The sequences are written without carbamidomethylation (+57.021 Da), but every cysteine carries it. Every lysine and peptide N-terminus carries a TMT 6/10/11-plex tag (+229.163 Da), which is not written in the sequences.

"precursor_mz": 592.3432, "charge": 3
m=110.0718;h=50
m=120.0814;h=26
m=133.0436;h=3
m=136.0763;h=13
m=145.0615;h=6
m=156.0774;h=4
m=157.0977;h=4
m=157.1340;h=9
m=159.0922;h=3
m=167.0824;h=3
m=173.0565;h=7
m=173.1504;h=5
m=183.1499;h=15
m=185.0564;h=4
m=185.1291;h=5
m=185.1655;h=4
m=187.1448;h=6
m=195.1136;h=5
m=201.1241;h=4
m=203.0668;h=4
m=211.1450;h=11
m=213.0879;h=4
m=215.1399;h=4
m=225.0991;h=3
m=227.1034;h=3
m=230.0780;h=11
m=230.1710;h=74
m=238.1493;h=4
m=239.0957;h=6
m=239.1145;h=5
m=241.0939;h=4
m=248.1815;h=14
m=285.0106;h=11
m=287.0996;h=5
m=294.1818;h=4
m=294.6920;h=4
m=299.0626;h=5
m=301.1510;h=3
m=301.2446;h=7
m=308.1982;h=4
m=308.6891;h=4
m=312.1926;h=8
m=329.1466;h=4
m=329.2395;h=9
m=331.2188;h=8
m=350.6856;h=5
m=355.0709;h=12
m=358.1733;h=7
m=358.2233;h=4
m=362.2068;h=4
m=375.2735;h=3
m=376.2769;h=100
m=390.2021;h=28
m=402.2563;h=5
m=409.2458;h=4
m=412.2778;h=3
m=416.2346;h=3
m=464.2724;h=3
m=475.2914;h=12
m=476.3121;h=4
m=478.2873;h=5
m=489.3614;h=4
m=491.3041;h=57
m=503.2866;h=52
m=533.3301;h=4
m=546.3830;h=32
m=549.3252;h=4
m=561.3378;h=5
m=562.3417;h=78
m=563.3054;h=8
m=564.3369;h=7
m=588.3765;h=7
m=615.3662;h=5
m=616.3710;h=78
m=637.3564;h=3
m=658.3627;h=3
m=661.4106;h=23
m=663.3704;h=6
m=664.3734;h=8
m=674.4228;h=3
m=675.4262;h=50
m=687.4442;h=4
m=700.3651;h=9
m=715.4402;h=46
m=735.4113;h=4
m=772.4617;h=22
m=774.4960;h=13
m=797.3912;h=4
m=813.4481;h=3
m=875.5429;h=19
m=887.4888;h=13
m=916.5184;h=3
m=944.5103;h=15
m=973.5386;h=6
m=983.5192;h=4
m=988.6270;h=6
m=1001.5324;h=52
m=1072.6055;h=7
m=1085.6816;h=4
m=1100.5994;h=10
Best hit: CIIVGN[Deamidated]GGVLAN[Deamidated]K
Conf.: very high
Theoretical neutral mass: 1774.0065 Da; Cleavages seen: 12 of 12; Source protein: CMP-N-acetylneuraminate-beta-1,4-galactoside alpha-2,3-sialyltransferase (St3gal3, P97325); Species: Mus musculus; Order taken from the database: none
Interpreted peaks:
376.2769  y1
562.3417  y3
616.3710  b3
230.1710  intact tag
491.3041  y2
503.2866  b2
1001.5324  b8
675.4262  y4
715.4402  b4
390.2021  b1
772.4617  b5
944.5103  b7
774.4960  y5
887.4888  b6
475.2914  a2
230.0780  internal-GN[Deamidated]G
1100.5994  b9
157.1340  internal-LA-28
588.3765  a3
1072.6055  a9
173.0565  internal-GN[Deamidated]
145.0615  internal-GN[Deamidated]-28
973.5386  a8
287.0996  internal-GN[Deamidated]GG
185.1291  internal-LA
362.2068  a1
157.0977  internal-VG
983.5192  b8-18
329.1466  internal-VGN[Deamidated]G
687.4442  a4
133.0436  immonium C(cam)
916.5184  a7

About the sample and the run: The origin of the sample is Mus musculus. Experimental condition: strain: C57BL/6J; material: pancreatic islets.